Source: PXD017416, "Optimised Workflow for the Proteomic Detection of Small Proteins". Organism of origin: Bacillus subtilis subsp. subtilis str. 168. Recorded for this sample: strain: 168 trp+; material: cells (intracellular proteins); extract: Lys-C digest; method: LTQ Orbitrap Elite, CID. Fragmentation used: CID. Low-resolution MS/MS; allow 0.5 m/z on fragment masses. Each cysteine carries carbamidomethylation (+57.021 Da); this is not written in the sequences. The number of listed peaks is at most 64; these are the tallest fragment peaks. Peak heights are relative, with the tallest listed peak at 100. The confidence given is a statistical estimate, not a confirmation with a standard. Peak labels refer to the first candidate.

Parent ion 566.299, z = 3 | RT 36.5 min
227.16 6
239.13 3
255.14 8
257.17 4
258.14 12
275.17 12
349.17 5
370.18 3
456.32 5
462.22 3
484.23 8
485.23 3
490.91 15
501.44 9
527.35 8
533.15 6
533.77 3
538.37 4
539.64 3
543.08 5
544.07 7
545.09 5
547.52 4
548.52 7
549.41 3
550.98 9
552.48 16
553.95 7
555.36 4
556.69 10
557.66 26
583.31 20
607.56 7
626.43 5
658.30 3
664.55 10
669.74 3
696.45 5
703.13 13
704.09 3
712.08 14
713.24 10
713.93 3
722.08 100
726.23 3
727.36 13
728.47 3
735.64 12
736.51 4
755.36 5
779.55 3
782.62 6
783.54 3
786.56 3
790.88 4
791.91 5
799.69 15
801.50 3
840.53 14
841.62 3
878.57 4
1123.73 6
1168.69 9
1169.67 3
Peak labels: [(275.17, "y2+"), (801.50, "y7+"), (501.44, "y9++"), (557.66, "y10++"), (607.56, "y11++"), (664.55, "y12++"), (722.08, "y13++"), (786.56, "y14++"), (255.14, "b2+"), (370.18, "b3+"), (583.31, "b5+"), (696.45, "b6+"), (1123.73, "b10+"), (712.08, "b13++"), (257.17, "y2-H2O+"), (258.14, "y2-NH3+"), (703.13, "b13-H2O++"), (227.16, "a2+")]
Candidate: (+26.02)-VEDNVLTVARPSDQK
ID confidence: 85%
Competing matches: none
Mods: an acetaldehyde adduct on the N-terminus
Calculated mass: 1695.8792 Da
Matched intensity: 48%
Cleavages seen: 9 of 14
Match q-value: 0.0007
From protein: Large ribosomal subunit protein uL6 (rplF, P46898)